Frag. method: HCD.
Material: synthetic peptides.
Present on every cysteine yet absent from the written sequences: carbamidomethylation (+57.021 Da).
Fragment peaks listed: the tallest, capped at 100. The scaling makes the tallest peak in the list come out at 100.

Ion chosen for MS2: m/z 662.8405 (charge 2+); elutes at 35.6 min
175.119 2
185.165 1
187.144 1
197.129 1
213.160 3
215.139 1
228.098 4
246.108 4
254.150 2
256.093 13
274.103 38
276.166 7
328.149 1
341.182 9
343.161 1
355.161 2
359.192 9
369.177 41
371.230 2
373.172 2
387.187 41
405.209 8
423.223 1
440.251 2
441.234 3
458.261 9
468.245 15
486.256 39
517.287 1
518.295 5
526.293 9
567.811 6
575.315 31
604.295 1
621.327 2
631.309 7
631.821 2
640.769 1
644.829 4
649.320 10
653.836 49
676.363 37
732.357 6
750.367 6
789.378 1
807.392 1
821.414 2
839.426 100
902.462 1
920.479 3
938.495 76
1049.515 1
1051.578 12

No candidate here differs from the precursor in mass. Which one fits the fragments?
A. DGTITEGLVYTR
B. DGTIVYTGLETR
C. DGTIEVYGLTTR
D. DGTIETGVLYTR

B

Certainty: confident
Interpreted peaks: {"y1+": 175.119, "int(IV-CO)": 185.165, "int(TI-CO)": 187.144, "int(TI-H2O)": 197.129, "int(IV)": 213.160, "int(TI)": 215.139, "a3+": 246.108, "b3-H2O+": 256.093, "b3+": 274.103, "y2+": 276.166, "a4+": 359.192, "b4-H2O+": 369.177, "int(GTIV)": 371.230, "b4+": 387.187, "y3+": 405.209, "a5+": 458.261, "b5-H2O+": 468.245, "b5+": 486.256, "y9-H2O++": 517.287, "y4+": 518.295, "y9++": 526.293, "y10-H2O++": 567.811, "y5+": 575.315, "a6+": 621.327, "b6-H2O+": 631.309, "b6+": 649.320, "precursor-H2O++": 653.836, "y6+": 676.363, "b7-H2O+": 732.357, "b7+": 750.367, "b8-H2O+": 789.378, "b8+": 807.392, "y7-H2O+": 821.414, "y7+": 839.426, "b9-H2O+": 902.462, "b9+": 920.479, "y8+": 938.495, "b10+": 1049.515, "y9+": 1051.578}